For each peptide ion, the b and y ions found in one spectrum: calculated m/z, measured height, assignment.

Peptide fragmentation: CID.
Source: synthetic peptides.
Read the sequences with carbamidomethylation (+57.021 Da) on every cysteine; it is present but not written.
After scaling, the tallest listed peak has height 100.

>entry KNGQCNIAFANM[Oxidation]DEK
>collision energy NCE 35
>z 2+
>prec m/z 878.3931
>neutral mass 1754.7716
> 276.155 9 (y2)
> 300.167 2 (b3)
> 391.182 3 (y3)
> 408.195 1 (b7++)
> 428.225 2 (b4)
> 435.687 1 (y7++)
> 471.205 1 (y8++)
> 517.248 1 (b9++)
> 538.218 6 (y4)
> 552.766 1 (b10++)
> 588.256 8 (b5)
> 609.788 2 (b11++)
> 652.261 25 (y5)
> 664.784 1 (y11++)
> 683.306 1 (b12++)
> 702.299 4 (b6)
> 723.298 36 (y6)
> 728.813 3 (y12++)
> 740.819 2 (b13++)
> 757.324 3 (y13++)
> 805.340 9 (b14++)
> 814.346 41 (y14++)
> 815.383 26 (b7)
> 870.366 100 (y7)
> 886.420 13 (b8)
> 941.403 49 (y8)
> 1033.488 29 (b9)
> 1054.487 10 (y9)
> 1104.526 23 (b10)
> 1168.530 8 (y10)
> 1218.568 8 (b11)
> 1328.561 13 (y11)
> 1365.604 2 (b12)
> 1456.620 2 (y12)
> 1480.631 40 (b13)
> 1513.641 15 (y13)
> 1609.673 5 (b14)
> 1627.684 6 (y14)

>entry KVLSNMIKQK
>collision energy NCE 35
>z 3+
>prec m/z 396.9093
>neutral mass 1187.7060
> 138.089 1 (y2++)
> 147.113 4 (y1)
> 171.131 1 (b3++)
> 202.137 1 (y3++)
> 228.171 1 (b2)
> 258.679 6 (y4++)
> 275.171 4 (y2)
> 324.199 3 (y5++)
> 337.189 1 (b6++)
> 341.255 1 (b3)
> 381.221 4 (y6++)
> 393.731 1 (b7++)
> 403.266 7 (y3)
> 424.737 10 (y7++)
> 428.287 2 (b4)
> 457.778 1 (b8++)
> 481.279 73 (y8++)
> 516.350 13 (y4)
> 530.813 100 (y9++)
> 542.330 5 (b5)
> 647.391 2 (y5)
> 673.370 5 (b6)
> 761.434 1 (y6)
> 786.454 1 (b7)
> 848.466 4 (y7)
> 914.549 2 (b8)
> 961.550 1 (y8)

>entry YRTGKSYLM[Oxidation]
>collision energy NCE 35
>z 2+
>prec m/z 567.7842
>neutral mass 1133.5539
> 166.053 18 (y1)
> 279.137 30 (y2)
> 320.172 14 (b2)
> 329.167 7 (y5++)
> 347.188 2 (b6++)
> 408.202 1 (y7++)
> 421.219 11 (b3)
> 442.201 9 (y3)
> 478.241 11 (b4)
> 485.261 100 (b8++)
> 486.253 9 (y8++)
> 529.233 15 (y4)
> 606.336 51 (b5)
> 657.328 9 (y5)
> 693.368 12 (b6)
> 714.349 4 (y6)
> 815.397 19 (y7)
> 856.431 32 (b7)
> 969.515 68 (b8)
> 971.498 3 (y8)

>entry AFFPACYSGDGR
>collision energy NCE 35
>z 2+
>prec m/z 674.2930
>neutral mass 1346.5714
> 219.113 7 (b2)
> 232.140 4 (y2)
> 327.646 1 (y6++)
> 347.167 1 (y3)
> 366.181 15 (b3)
> 404.189 3 (y4)
> 407.661 1 (y7++)
> 443.180 1 (y8++)
> 463.234 1 (b4)
> 491.706 87 (y9++)
> 534.271 3 (b5)
> 565.240 100 (y10++)
> 638.774 1 (y11++)
> 654.284 7 (y6)
> 694.302 3 (b6)
> 814.315 8 (y7)
> 857.365 4 (b7)
> 885.352 4 (y8)
> 944.397 2 (b8)
> 982.405 86 (y9)
> 1001.419 1 (b9)
> 1116.446 3 (b10)
> 1129.473 8 (y10)
> 1173.467 1 (b11)

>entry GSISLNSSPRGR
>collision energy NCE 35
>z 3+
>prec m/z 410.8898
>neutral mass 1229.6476
> 145.061 2 (b2)
> 175.119 1 (y1)
> 232.140 1 (y2)
> 243.151 1 (y4++)
> 258.145 3 (b3)
> 286.667 4 (y5++)
> 330.183 3 (y6++)
> 345.177 5 (b4)
> 387.204 15 (y7++)
> 388.242 1 (y3)
> 443.746 16 (y8++)
> 458.261 2 (b5)
> 485.294 1 (y4)
> 487.262 100 (y9++)
> 500.265 1 (b10++)
> 528.775 1 (b11++)
> 543.804 22 (y10++)
> 572.304 1 (b6)
> 572.326 1 (y5)
> 587.320 1 (y11++)
> 659.336 1 (b7)
> 659.358 1 (y6)
> 746.368 1 (b8)